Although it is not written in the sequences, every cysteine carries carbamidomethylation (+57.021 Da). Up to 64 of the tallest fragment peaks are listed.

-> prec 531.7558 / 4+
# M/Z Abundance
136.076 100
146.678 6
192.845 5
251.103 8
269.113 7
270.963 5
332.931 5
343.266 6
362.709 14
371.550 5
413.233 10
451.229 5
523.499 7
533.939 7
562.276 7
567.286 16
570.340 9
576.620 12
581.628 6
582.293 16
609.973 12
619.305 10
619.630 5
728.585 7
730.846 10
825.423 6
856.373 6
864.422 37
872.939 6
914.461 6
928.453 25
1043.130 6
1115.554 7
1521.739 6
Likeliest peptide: DARVKAMEVDERPTEQYS, probable, 90%
Modified residues: none | Theoretical neutral mass: 2122.9953 Da | Bond coverage: 5 of 17 | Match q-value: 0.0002 | Protein: 26S proteasome regulatory subunit 6A-B (LOC113504711, A0A7E5WRJ3) | Stretches of unproven order: D1-K5, A6-E8, V9-D10, E11-E15, Y17-S18
Fragment annotation:
m/z 136.076: imm. Y
m/z 864.422: b15(2+)
m/z 928.453: b16(2+)
m/z 576.620: b15(3+)
m/z 619.305: b16(3+)
m/z 570.340: b5
m/z 251.103: y2-18
m/z 1115.554: b10
m/z 269.113: y2
m/z 451.229: b8(2+)

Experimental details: The sample under study is from Trichoplusia ni. Cleavage enzyme: Asp-N. Recorded with HCD fragmentation (instrument: Orbitrap Exploris 480).